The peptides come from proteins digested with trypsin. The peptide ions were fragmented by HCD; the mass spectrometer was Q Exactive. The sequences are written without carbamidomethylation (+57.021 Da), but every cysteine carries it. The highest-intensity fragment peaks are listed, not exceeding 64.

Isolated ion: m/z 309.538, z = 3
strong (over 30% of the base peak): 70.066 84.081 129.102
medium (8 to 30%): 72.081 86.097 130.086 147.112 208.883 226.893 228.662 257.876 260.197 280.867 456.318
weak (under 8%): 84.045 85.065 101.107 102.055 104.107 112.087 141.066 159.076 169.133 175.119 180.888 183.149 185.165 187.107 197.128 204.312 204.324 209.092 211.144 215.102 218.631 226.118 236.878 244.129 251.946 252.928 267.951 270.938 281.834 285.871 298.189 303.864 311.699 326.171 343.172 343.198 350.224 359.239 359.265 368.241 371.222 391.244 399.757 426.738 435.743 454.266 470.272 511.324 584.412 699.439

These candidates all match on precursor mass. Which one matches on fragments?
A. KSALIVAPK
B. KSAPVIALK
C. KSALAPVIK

C: KSALAPVIK.

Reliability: highly likely, 95%
Fragment ions: 70.066 immonium P; 72.081 immonium V; 84.081 immonium K-NH3; 86.097 immonium L/I; 101.107 a1; 129.102 y1-H2O; 130.086 y1-NH3; 147.112 y1; 228.662 y4++; 260.197 y2; 303.864 precursor-NH3+++; 343.198 int SALA; 359.265 y3; 391.244 y8-NH3++; 399.757 y8++; 454.266 b5-NH3; 456.318 y4